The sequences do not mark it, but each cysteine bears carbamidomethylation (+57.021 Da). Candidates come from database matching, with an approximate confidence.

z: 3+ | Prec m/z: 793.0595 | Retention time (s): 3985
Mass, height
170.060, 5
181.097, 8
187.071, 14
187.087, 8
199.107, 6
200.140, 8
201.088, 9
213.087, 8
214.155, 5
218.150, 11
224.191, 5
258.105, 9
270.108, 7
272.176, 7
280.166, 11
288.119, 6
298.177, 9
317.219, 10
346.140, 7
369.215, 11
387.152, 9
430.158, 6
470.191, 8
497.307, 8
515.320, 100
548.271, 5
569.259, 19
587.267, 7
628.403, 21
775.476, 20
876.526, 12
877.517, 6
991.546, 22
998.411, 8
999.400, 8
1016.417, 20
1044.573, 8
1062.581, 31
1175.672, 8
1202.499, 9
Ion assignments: 218.150: y2, 317.219: y3, 515.320: y5, 628.403: y6, 775.476: y7, 876.526: y8, 991.546: y9, 1062.581: y10, 1175.672: y11, 187.071: b2, 258.105: b3, 387.152: b4, 587.267: b6, 1016.417: b10, 1202.499: b11, 200.140: y2-H2O, 497.307: y5-H2O, 1044.573: y10-H2O, 470.191: b5-H2O, 569.259: b6-H2O, 998.411: b10-H2O, 999.400: b10-NH3, 181.097: internal PT-H2O, 199.107: internal PT, 201.088: internal AE, 270.108: internal ADT-H2O, 280.166: internal PTV-H2O, 288.119: internal ADT, 298.177: internal PTV, 369.215: internal PTVA, 430.158: internal NDEA
Putative peptide: N[+0.9840]AAETVNDEAWLADTFIPTVAK
Assignment confidence: very high, 98%
Modifications: deamidation on N1 | Molecular formula: C106H161N25O37 | Calculated monoisotopic mass: 2376.1485 Da | Explained intensity: 88% | Cleavages seen: 14 of 21 | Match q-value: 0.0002 | Neutral mass: 2376.157 Da | Order not shown by the fragments: N1-A2, T5-V6, N7-A10, P18-T19, A21-K22

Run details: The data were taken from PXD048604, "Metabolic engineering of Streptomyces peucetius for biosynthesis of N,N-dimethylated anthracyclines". The sample was sourced from Streptomyces peucetius subsp. caesius. The proteins underwent trypsin digestion. The instrument in this experiment was Q Exactive HF; ions were fragmented by HCD.